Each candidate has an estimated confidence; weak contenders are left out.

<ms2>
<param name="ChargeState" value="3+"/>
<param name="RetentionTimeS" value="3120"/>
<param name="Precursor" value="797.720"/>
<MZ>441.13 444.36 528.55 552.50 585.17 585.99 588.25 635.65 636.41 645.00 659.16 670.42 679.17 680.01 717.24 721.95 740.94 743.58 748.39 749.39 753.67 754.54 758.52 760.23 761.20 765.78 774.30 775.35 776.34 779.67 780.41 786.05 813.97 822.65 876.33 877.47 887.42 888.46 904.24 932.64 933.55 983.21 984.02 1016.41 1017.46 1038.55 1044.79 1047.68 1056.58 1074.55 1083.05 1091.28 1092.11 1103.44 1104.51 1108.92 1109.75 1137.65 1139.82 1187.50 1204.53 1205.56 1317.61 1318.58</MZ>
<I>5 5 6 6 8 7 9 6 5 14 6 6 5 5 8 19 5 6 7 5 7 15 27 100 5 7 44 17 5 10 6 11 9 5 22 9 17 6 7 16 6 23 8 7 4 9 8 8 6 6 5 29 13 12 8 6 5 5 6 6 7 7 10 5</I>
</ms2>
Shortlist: {"IPSETGYQPTLTSEIGEFHER": "99%"}
Modifications: none
Chemical formula: C105H159N27O37
Monoisotopic mass: 2390.1390 Da
Matched intensity: 63%
Bond coverage: 17 of 20
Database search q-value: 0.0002
Neutral mass: 2390.138 Da
Order taken from the database: G6-Y7, P9-T10, H19-E20
Peaks accounted for:
- y3, 441.13
- y4, 588.25
- y5, 717.24
- y6, 774.30
- y7, 887.42
- y8, 1016.41
- y9, 1103.44
- y10, 1204.53
- y11, 1317.61
- y13 2+, 758.52
- y16 2+, 932.64
- y17 2+, 983.21
- y18 2+, 1047.68
- y19 2+, 1091.28
- y20 3+, 760.23
- b7, 748.39
- b8, 876.33
- b10, 1074.55
- b12 2+, 645.00
- b20 2+, 1108.92
- y18-H2O 2+, 1038.55
- y6 13C, 775.35
- b8 13C, 877.47
- y7 13C, 888.46
- y8 13C, 1017.46
- y9 13C, 1104.51
- y10 13C, 1205.56
- y11 13C, 1318.58

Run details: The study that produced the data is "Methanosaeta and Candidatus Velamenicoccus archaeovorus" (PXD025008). Sample conditions: run type: fraction series; organism: Methanosaeta and Candidatus Velamenicoccus archaeovorus (enrichment culture); material: cells; medium: methanogenic medium with limonene as carbon source; extract: 10 000 S pellet (10kS cells); fraction: gel slice 01. Digestion: trypsin. The measurements used LTQ Orbitrap Velos as the mass spectrometer and CID for fragmentation. Expect fragment mass errors of up to 0.5 m/z.